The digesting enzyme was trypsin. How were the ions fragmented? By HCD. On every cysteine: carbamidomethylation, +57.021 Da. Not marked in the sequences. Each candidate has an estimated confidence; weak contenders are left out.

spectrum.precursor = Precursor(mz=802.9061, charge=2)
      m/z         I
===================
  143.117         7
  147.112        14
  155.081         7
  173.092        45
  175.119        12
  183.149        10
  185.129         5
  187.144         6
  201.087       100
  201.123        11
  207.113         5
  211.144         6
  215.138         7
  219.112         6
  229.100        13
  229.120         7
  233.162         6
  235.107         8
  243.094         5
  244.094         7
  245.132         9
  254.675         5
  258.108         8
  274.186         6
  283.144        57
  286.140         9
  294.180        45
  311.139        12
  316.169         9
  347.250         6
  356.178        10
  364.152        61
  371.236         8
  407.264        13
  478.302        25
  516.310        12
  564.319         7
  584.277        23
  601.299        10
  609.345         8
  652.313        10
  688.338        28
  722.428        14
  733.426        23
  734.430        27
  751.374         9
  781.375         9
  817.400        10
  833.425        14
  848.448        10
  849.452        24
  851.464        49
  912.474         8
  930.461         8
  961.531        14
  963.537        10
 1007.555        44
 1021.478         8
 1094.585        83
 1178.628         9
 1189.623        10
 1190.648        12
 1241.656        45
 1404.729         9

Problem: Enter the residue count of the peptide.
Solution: Residue count: 14.

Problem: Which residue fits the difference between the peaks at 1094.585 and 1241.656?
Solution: A gap of 147.071 fits phenylalanine (F), residue mass 147.068.

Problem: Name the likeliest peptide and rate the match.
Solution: AEYFSGVELMAIFK (99%)

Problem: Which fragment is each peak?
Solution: 201.087 b2, 1094.585 y10, 364.152 b3, 283.144 internal YF-CO, 851.464 y7, 173.092 a2, 294.180 y2, 1241.656 y11, 1007.555 y9, 478.302 y4, 722.428 y6, 147.112 y1, 407.264 y3, 311.139 internal YF, 201.123 internal VE-CO, 1404.729 y12, 286.140 internal GVE, 316.169 internal LMA, 245.132 internal LM, 609.345 y5, 235.107 internal FS, 229.120 internal VE, 207.113 internal FS-CO, 185.129 internal AI

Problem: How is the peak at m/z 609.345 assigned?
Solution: At m/z 609.345 the ion is y5, which denotes the last 5 residues (MAIFK), charge 1+.

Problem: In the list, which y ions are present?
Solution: y1, y2, y3, y4, y5, y6, y7, y9, y10, y11 and y12.

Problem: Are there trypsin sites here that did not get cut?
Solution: Zero.

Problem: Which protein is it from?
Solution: Uncharacterized protein (B9G79_15950, A0A1Z3NBV2, Bdellovibrio bacteriovorus), residues 95 to 108.